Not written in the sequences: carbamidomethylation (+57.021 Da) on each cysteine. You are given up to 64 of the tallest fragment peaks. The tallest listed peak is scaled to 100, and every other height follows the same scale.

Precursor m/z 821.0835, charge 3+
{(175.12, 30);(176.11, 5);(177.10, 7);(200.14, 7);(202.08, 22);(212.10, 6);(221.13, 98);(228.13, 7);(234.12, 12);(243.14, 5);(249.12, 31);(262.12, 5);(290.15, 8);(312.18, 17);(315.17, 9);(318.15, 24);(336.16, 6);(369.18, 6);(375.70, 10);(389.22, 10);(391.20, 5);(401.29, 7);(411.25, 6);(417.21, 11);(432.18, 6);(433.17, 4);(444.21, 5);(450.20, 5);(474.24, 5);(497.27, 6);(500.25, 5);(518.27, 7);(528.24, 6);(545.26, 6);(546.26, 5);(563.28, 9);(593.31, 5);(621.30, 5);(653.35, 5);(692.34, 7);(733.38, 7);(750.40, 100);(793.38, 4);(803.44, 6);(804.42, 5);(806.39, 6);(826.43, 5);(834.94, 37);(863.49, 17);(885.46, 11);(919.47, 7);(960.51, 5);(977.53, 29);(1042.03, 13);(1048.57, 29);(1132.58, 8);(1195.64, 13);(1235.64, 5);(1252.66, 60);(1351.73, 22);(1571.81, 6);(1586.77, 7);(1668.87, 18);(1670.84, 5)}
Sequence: TFSNLETPGYVGFANLPNQVHR, probability 99%
Mods: none
Monoisotopic mass: 2460.2186 Da
Precursor mass error: +4.1 ppm
Backbone bonds with an ion: 18 of 21
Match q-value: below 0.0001
Protein match: Septin (732880, Q1HQB2)
Neutral mass: 2460.229 Da
Residues whose order the peaks leave open: T1-F2, G9-Y10, N18-Q19
Labelled peaks: y1 (175.12); internal NL-28 (200.14); internal SN (202.08); internal PN (212.10); a2 (221.13); internal NL (228.13); internal LE (243.14); b2 (249.12); y2 (312.18); internal SNL (315.17); b3-18 (318.15); b3 (336.16); y6^2 (375.70); y3 (411.25); internal PGYV (417.21); b4-17 (433.17); internal SNLE (444.21); b4 (450.20); internal PGYVG (474.24); b5-17 (546.26); b5 (563.28); internal PGYVGF (621.30); y5 (653.35); y6-17 (733.38); y6 (750.40); b7 (793.38); y15-17^2 (826.43); y15^2 (834.94); y7 (863.49); y16^2 (885.46); y8-17 (960.51); y8 (977.53); y9 (1048.57); y10 (1195.64); y11-17 (1235.64); y11 (1252.66); y12 (1351.73); y14 (1571.81); y15 (1668.87)

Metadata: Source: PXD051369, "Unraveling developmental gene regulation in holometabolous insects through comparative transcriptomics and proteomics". Sample: Bombyx mori. Recorded for this sample: material: whole animal; time: pupa, day 3 post-pupation; stage: pupa. Proteolysis: trypsin. Tandem mass spectra were obtained on Orbitrap Exploris 480 by means of HCD fragmentation.